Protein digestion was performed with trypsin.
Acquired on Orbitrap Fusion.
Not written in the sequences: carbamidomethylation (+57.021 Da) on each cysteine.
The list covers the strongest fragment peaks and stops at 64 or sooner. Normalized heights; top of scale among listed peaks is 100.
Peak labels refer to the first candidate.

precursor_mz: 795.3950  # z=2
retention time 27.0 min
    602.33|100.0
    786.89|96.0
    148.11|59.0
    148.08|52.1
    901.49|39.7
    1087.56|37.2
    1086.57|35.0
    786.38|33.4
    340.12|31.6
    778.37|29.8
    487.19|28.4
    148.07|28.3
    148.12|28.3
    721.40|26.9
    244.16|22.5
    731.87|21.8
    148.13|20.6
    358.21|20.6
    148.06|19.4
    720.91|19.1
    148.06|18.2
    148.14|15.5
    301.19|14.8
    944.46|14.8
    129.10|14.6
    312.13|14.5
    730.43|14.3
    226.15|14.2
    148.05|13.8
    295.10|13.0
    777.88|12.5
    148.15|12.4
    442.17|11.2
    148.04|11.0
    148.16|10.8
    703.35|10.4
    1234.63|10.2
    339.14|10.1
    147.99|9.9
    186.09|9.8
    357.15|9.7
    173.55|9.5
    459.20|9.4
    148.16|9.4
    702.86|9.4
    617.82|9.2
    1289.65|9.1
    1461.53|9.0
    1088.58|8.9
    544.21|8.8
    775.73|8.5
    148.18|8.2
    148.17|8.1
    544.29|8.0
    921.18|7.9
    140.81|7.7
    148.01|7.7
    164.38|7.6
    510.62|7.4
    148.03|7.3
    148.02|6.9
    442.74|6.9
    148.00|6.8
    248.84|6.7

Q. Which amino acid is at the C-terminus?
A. K, lysine.

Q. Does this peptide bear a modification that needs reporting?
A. No, none.

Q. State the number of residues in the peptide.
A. Its length is 16 residues.

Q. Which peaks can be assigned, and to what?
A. y2+ 244.16, y3+ 301.19, y4+ 358.21, y6+ 602.33, y7+ 730.43, y9+ 901.49, y11+ 1086.57, y14++ 702.86, b2+ 186.09, b4+ 357.15, y1-H2O+ 129.10, y2-H2O+ 226.15, b4-H2O+ 339.14, b4-NH3+ 340.12, b5-NH3+ 487.19, b6-NH3+ 544.21, precursor-H2O++ 786.38, precursor-NH3++ 786.89

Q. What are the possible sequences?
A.
  QGGNFGQGNKPFGGPK (99%)

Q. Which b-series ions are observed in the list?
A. b2 and b4.